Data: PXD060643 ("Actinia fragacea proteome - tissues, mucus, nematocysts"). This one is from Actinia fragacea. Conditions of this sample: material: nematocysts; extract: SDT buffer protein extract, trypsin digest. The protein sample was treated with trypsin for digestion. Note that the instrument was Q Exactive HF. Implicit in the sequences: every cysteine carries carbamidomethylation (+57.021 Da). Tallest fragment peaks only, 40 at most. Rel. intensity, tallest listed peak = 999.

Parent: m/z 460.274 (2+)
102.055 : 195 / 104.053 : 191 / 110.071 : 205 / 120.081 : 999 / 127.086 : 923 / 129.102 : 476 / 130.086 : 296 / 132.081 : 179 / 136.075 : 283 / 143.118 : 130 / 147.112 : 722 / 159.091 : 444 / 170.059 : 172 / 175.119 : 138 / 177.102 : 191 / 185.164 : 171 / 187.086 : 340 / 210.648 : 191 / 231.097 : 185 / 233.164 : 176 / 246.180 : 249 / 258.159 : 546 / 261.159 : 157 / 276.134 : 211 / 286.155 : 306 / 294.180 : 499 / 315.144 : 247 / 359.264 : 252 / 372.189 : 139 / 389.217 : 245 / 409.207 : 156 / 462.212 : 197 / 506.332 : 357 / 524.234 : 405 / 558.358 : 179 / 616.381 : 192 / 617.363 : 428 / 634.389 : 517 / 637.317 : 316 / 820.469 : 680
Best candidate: VWQFLVK
Chance of being right: 0.99
PTMs: none; Formula: C47H70N10O9; Calculated monoisotopic mass: 918.5327 Da; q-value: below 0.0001; Source protein: Glycine--tRNA ligase (LOC116287542, A0A6P8H396); Measured neutral mass: 918.533 Da; Order not fixed by the main ion series: none
Labelled peaks: {"120.081": "immonium F", "147.112": "y1", "820.469": "y6", "258.159": "a2", "634.389": "y5", "129.102": "y1-H2O", "159.091": "immonium W", "617.363": "y5-NH3", "506.332": "y4", "286.155": "b2", "130.086": "y1-NH3", "359.264": "y3", "246.180": "y2", "315.144": "internal WQ", "389.217": "internal QFL", "276.134": "internal QF", "462.212": "internal WQF", "233.164": "internal FL-CO", "261.159": "internal FL"}